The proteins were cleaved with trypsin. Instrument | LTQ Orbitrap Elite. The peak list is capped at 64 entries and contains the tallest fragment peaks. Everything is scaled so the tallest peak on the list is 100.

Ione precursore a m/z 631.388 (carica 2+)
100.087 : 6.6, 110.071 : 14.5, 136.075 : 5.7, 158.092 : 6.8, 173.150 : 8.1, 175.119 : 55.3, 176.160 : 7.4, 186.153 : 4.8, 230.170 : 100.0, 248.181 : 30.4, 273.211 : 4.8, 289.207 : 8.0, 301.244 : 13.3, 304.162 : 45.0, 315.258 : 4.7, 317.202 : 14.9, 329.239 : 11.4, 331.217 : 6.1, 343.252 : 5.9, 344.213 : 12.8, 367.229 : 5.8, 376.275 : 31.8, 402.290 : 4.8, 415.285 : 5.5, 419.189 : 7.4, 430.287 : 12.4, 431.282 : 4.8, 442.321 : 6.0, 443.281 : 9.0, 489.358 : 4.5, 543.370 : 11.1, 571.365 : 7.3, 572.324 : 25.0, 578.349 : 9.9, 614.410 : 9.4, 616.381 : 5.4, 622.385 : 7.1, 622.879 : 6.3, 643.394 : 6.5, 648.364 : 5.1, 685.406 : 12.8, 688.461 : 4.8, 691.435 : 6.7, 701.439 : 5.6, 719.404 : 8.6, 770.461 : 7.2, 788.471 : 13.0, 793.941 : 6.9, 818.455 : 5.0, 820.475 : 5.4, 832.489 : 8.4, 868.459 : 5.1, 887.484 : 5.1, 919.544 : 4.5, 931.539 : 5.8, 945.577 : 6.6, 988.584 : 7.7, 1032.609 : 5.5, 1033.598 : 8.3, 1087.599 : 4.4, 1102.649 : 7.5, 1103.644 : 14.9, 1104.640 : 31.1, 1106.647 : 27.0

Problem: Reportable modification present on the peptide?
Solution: Yes, as follows: a TMT 6/10/11-plex tag on the N-terminus.

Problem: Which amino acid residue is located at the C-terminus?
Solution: R, that is, arginine.

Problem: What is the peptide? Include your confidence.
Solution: (tmt)-SLLASSLSVR (secure, 99%)

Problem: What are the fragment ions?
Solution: [(158.092, "y1-NH3+"), (175.119, "y1+"), (230.170, "tag ion"), (289.207, "a1+"), (317.202, "b1+"), (402.290, "a2+"), (430.287, "b2+"), (543.370, "b3+"), (614.410, "b4+"), (622.385, "precursor-H2O++"), (622.879, "precursor-NH3++"), (648.364, "y6+"), (701.439, "b5+"), (719.404, "y7+"), (770.461, "b6-H2O+"), (788.471, "b6+"), (832.489, "y8+"), (945.577, "y9+"), (988.584, "b8+")]

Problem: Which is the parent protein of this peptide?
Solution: Ethylmalonyl-CoA decarboxylase (Echdc1, Q6AYG5), residues 4 to 13.